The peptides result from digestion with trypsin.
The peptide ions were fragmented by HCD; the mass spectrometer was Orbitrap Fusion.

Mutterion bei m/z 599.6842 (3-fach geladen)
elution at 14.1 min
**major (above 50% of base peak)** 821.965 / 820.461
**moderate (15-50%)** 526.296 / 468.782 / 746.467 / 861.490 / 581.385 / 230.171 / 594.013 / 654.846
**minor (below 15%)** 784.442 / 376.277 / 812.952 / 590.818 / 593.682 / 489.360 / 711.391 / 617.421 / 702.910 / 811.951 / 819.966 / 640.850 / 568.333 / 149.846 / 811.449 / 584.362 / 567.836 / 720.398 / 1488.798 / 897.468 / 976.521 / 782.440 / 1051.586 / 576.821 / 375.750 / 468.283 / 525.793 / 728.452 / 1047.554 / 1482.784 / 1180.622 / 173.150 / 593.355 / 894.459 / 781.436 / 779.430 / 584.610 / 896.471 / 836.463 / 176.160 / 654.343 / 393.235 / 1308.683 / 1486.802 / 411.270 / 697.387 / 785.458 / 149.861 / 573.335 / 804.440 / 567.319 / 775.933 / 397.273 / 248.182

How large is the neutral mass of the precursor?
1796.031 Da; that is (m/z − 1.00728) times 3.

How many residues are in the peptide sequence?
The peptide is 9 residues long.

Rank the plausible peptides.
[+229.1629]-YK[+229.1629]ADDEQLK[+229.1629] (0.99)

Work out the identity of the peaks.
230.171	intact tag
375.750	b2 2+
376.277	y1
393.235	b1
411.270	b3 2+
468.782	b4 2+
489.360	y2
526.296	b5 2+
590.818	b6 2+
593.682	precursor-H2O 3+
594.013	precursor-NH3 3+
617.421	y3
654.846	b7 2+
702.910	y8 2+
711.391	b8 2+
728.452	y4-H2O
746.467	y4
861.490	y5
976.521	y6
1047.554	y7
1051.586	b5
1180.622	b6
1308.683	b7

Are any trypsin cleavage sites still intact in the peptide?
1, namely after K2.

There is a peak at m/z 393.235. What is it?
The signal at m/z 393.235 corresponds to b1, namely the first residue (Y), charge 1+.